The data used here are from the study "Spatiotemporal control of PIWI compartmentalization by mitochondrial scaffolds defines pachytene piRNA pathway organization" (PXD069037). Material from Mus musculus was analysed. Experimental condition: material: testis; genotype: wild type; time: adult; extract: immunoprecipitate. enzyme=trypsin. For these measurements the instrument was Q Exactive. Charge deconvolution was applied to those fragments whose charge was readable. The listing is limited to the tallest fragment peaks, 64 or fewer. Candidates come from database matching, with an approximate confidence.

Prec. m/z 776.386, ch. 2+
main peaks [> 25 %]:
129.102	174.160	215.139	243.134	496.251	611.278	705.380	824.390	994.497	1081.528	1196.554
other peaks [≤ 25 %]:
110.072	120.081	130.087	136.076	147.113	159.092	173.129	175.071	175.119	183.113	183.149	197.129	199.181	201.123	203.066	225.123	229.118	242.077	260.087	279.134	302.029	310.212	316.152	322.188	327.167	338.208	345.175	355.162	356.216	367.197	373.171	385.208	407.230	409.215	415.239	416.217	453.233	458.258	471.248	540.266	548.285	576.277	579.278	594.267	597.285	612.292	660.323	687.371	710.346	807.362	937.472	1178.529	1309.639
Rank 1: ELLDSGINVDSSFR - 99%
PTMs: none; Monoisotopic mass: 1550.7577 Da; Intensity explained: 59%; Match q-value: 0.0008; Source protein: Ankyrin repeat, SAM and basic leucine zipper domain-containing protein 1 (Asz1, Q8VD46); Protein positions: 64-77; Measured neutral mass: 1550.757 Da
Fragment ions:
* 120.081 = Imm-F
* 175.071 = int SS
* 175.119 = y1
* 201.123 = int LD-CO
* 203.066 = int DS
* 215.139 = a2
* 225.123 = b2-H2O
* 229.118 = int LD
* 242.077 = int DSG-H2O
* 243.134 = b2
* 260.087 = int DSG
* 316.152 = int LDS
* 322.188 = y2
* 338.208 = b3-H2O
* 356.216 = b3
* 373.171 = int LDSG
* 409.215 = y3
* 453.233 = b4-H2O
* 471.248 = b4
* 496.251 = y4
* 540.266 = b5-H2O
* 597.285 = b6-H2O
* 611.278 = y5
* 710.346 = y6
* 807.362 = y7-NH3
* 824.390 = y7
* 937.472 = y8
* 994.497 = y9
* 1081.528 = y10
* 1196.554 = y11
* 1309.639 = y12